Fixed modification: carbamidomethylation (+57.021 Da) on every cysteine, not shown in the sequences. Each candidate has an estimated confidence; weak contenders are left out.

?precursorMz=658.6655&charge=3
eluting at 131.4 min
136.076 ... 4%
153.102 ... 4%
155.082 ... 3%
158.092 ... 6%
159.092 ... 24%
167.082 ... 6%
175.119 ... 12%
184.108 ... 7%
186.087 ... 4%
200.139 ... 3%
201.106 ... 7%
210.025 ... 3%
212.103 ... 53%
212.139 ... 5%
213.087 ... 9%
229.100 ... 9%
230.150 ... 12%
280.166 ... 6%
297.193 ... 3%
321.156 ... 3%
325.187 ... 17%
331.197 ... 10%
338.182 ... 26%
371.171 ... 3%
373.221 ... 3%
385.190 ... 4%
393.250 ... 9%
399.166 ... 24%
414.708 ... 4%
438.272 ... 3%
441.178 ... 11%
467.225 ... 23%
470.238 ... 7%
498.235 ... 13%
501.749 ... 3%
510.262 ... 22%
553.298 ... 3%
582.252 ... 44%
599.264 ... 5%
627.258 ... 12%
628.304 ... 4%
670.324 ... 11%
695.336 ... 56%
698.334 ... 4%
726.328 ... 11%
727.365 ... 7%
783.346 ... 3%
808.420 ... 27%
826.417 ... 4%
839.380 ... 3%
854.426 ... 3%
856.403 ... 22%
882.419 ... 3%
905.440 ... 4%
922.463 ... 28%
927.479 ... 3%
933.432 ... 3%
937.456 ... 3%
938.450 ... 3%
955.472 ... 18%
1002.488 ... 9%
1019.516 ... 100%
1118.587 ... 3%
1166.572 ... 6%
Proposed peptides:
1. TKPMPDWVPNIIDEYR: very strong
Chemical formula: C90H136N22O26S; Calculated mass: 1972.9717 Da; Share of listed intensity explained: 86%; Cleavages seen: 11 of 15; Protein: tRNA/rRNA methyltransferase SpoU type domain-containing protein (LtaPh_3529100, A0A640KZ34); Residues: 657-672; Protein's organism: Leishmania tarentolae; Neutral mass: 1972.975 Da; Residues whose order the peaks leave open: T1-K2, P3-D6
Matched peaks:
immonium Y	136.076
y1-NH3	158.092
immonium W	159.092
y1	175.119
internal-PN-CO	184.108
internal-PM-CO	201.106
internal-PN	212.103
b2-H2O	212.139
internal-PD	213.087
internal-PM	229.100
b2	230.150
y2-NH3	321.156
internal-PNI	325.187
y2	338.182
internal-PDW	399.166
internal-PNII	438.272
internal-PMPD	441.178
y3	467.225
internal-PDWV	498.235
y8-NH3²⁺	501.749
y8²⁺	510.262
internal-PNIID	553.298
y4	582.252
internal-PMPDW	627.258
b6	670.324
y5	695.336
internal-PMPDWV	726.328
y6	808.420
b7-NH3	839.380
b7	856.403
y7-NH3	905.440
y7	922.463
a8	927.479
b8-H2O	937.456
b8-NH3	938.450
b8	955.472
y8-NH3	1002.488
y8	1019.516
y9	1118.587
b10	1166.572

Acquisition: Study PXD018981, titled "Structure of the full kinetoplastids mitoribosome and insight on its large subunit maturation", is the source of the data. The study's record names Leishmania tarentolae and Trypanosoma cruzi cruzi. Proteins were subjected to digestion with trypsin. Mass spectrometer Q Exactive, fragmentation HCD.